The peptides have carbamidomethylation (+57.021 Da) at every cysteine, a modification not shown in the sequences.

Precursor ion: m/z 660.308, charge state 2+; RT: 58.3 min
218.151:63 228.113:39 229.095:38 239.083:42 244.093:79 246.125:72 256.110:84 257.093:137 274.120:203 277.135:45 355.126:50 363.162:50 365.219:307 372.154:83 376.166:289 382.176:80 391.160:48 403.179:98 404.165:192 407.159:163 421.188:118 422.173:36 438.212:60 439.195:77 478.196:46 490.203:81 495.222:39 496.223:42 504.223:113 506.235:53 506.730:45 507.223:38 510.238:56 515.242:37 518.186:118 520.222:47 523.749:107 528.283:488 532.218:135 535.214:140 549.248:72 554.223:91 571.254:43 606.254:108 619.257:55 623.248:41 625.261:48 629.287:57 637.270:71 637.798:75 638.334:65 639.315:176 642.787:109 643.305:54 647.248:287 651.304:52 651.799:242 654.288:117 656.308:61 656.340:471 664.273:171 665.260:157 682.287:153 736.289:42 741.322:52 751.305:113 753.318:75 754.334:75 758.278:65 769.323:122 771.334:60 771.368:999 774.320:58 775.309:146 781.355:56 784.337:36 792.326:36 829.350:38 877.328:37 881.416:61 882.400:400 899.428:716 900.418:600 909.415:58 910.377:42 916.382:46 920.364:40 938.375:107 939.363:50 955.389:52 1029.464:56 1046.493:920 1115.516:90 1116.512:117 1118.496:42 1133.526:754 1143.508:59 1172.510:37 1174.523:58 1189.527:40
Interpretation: WSFQDQYFAK
Confidence in the match: 0.99
Calculated mass: 1318.5982 Da
Cleavages seen: 8 of 9
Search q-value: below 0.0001
Measured neutral mass: 1318.601 Da
Stretches of unproven order: A9-K10
Identified fragments:
y2 218.151
int. QD 244.093
a2 246.125
b2-18 256.110
b2 274.120
y3 365.219
int. QDQ 372.154
int. YFA 382.176
int. FQD 391.160
b3-18 403.179
int. DQY 407.159
b3 421.188
int. QYF 439.195
int. SFQD 478.196
int. QYFA 510.238
y8-17^2 515.242
y8^2 523.749
y4 528.283
b4-17 532.218
int. QDQY 535.214
b4 549.248
int. DQYF 554.223
y5-17 639.315
b5-17 647.248
precursor-18^2 651.304
precursor-17^2 651.799
y5 656.340
b5 664.273
y6-17 754.334
y6 771.368
b6-18 774.320
b6-17 775.309
b6 792.326
y7-18 881.416
y7-17 882.400
y7 899.428
b7-17 938.375
b7 955.389
y8-17 1029.464
y8 1046.493
y9-18 1115.516
y9-17 1116.512
y9 1133.526

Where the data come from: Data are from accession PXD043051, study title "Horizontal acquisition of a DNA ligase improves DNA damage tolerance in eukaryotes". The biological source of the sample is Adineta vaga. Experimental condition: material: whole animal soluble protein extract. The proteins had been digested by trypsin. Tandem mass spectra were obtained on timsTOF Pro.